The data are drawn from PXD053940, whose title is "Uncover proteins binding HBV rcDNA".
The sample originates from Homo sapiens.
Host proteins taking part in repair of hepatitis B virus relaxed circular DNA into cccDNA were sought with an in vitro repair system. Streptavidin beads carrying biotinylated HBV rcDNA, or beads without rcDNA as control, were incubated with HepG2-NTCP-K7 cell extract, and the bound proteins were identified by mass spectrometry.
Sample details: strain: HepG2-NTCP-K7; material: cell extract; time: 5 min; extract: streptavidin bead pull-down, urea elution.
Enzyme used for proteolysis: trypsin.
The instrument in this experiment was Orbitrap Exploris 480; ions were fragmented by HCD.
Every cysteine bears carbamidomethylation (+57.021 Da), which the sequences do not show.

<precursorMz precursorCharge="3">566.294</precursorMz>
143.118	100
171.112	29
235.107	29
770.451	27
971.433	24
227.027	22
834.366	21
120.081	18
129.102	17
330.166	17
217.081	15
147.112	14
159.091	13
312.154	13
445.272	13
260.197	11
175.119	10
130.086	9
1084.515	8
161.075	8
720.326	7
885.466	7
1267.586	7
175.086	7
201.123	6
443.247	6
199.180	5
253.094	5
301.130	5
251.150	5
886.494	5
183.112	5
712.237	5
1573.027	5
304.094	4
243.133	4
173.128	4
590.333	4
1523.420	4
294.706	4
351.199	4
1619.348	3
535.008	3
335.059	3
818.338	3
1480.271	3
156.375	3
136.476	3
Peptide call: GLLSELLHNCDGQLK (confident, 99%)
Molecular formula: C72H121N21O24S; Intensity explained: 60%; Bond coverage: 8 of 14; Species: Homo sapiens; Residues the ladder does not order: G1-L2, L3-L6, C10-D11, G12-Q13
What each peak is:
y1	147.112
y2	260.197
y4	445.272
y6	720.326
y7	834.366
y8	971.433
y9	1084.515
b2	171.112
y1-H2O	129.102
y1-NH3	130.086
a2	143.118
int. LS-CO	173.128
int. LS-H2O	183.112
int. LS	201.123
int. SE	217.081
int. EL	243.133
int. LH	251.150
int. LSE-H2O	312.154
int. LSE	330.166
int. LLSE	443.247